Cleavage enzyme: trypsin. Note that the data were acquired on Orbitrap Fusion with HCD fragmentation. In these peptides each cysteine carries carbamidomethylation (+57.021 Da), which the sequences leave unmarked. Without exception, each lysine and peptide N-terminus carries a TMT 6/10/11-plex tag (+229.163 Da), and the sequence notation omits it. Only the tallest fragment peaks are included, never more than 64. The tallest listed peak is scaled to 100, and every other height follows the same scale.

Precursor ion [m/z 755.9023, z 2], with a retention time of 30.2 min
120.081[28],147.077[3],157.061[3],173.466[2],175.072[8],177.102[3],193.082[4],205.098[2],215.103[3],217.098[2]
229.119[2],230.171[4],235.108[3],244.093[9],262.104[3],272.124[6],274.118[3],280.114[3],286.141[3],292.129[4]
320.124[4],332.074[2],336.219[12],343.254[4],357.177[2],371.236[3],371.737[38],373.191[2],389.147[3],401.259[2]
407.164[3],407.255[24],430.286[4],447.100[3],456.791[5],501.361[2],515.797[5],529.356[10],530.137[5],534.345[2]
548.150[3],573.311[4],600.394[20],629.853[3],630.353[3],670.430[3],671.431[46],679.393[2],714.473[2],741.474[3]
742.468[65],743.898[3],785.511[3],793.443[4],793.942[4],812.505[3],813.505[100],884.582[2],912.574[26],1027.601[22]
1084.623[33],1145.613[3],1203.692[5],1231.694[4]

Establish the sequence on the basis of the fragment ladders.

Neutral mass 1509.790 Da (precursor m/z 755.9023, 2+).

b ions: N-terminus first, starting mass one proton (1.007):
b1 343.254: +342.247 = L/I with the terminal +229.16
b2 430.286: +87.032 = S
b3 529.356: +99.070 = V
b4 600.394: +71.038 = A
b5 671.431: +71.037 = A
b6 742.468: +71.037 = A
b7 813.505: +71.037 = A
b8 912.574: +99.069 = V
b9 1027.601: +115.027 = D
b10 1084.623: +57.022 = G
b11 1231.694: +147.071 = F
(MH+ - H2O) less the final b ion: 261.09 = perhaps C(+57.02) + T, or F + N, or M(+15.99) + N (order unknown)

So far the sequence reads LSVAAAAVDGF[261.09 Da], with masses in place of the unread parts. Each L may be isoleucine.

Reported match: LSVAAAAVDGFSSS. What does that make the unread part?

SSS accounts for the 261.09 gap (calc. 261.096).
Whole peptide: calculated 1509.788 Da, measured 1509.790.

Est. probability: 99%
Marked peaks: 193.082 (y_2); 280.114 (y_3); 343.254 (b_1); 430.286 (b_2); 529.356 (b_3); 600.394 (b_4); 671.431 (b_5); 742.468 (b_6); 813.505 (b_7); 912.574 (b_8); 1027.601 (b_9); 1084.623 (b_10); 1231.694 (b_11); 175.072 (y_2-18); 262.104 (y_3-18); 501.361 (a_3); 714.473 (a_6); 785.511 (a_7); 884.582 (a_8); 1203.692 (a_11); 177.102 (internal GF-28); 205.098 (internal GF); 215.103 (internal VD); 217.098 (internal FS-18); 235.108 (internal FS); 272.124 (internal VDG); 274.118 (internal GFS-18); 286.141 (internal AVD); 292.129 (internal GFS); 320.124 (internal DGF); 357.177 (internal AAVD); 120.081 (immonium F); 230.171 (intact tag)